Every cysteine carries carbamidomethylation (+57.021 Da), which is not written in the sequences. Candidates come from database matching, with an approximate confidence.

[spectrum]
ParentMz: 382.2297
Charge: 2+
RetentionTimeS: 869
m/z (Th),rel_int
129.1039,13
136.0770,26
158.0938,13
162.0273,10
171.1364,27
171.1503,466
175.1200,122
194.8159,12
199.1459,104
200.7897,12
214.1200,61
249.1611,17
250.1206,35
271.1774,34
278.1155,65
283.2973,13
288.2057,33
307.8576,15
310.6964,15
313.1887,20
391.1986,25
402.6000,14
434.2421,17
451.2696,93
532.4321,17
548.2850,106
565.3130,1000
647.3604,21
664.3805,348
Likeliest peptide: VVNYIR
Match confidence: very strong
Close rivals: -
Error: +7.9 ppm
Intensity explained: 94%
Order not shown by the fragments: none
What each peak is:
175.1200,y1
288.2057,y2
451.2696,y3
565.3130,y4
664.3805,y5
199.1459,b2
313.1887,b3
158.0938,y1-NH3
271.1774,y2-NH3
434.2421,y3-NH3
548.2850,y4-NH3
647.3604,y5-NH3
171.1503,a2
214.1200,VN internal
250.1206,NY-CO internal
278.1155,NY internal
391.1986,NYI internal
136.0770,imm(Y)

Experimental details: Sample: Homo sapiens. Enzymatic digestion was performed using trypsin. The experiment used HCD for fragmentation.